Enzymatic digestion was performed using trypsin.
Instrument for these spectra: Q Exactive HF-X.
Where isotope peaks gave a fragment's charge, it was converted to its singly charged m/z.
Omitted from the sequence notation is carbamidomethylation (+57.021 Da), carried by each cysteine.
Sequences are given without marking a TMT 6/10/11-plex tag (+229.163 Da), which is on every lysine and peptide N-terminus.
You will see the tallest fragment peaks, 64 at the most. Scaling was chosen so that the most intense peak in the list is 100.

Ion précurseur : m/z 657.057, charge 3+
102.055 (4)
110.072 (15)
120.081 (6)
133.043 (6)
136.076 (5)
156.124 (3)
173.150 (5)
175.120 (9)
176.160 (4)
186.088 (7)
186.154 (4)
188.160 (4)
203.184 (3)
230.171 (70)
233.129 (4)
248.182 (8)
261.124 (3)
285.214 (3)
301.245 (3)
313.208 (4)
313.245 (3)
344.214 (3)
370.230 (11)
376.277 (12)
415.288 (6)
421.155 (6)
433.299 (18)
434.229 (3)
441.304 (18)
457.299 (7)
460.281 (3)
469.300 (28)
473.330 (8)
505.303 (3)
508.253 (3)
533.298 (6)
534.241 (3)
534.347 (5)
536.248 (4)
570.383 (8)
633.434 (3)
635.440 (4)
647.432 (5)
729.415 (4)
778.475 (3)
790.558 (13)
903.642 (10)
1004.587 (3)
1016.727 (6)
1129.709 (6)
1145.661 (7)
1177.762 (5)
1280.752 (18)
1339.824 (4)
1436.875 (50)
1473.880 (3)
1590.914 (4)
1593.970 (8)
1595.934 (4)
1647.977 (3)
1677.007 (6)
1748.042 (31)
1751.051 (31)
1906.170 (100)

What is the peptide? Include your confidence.
1. M(ox)GVPYCIIKGK (99%)

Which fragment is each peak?
376.28  y1 +K
433.30  y2 +G
790.56  y3 +K
903.64  y4 +I
1016.73  y5 +I
1339.82  y7 +YC
1436.88  y8 +P
434.23  b2 +M(ox)G
533.30  b3 +V
415.29  y2-H2O
370.23  b2-CH4SO
469.30  b3-CH4SO
729.42  b5-CH4SO
505.30  a3
133.04  imm. C(cam)
136.08  imm. Y
230.17  cleaved tag

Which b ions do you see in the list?
b2 and b3.

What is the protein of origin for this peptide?
Large ribosomal subunit protein eL8 (RPL7A, P62424), residues 177 to 187.

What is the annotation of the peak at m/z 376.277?
m/z 376.277 is assigned as y1, that is, the last residue (K), charge 1+.

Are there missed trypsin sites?
Missed cleavage count: 1; located after K9.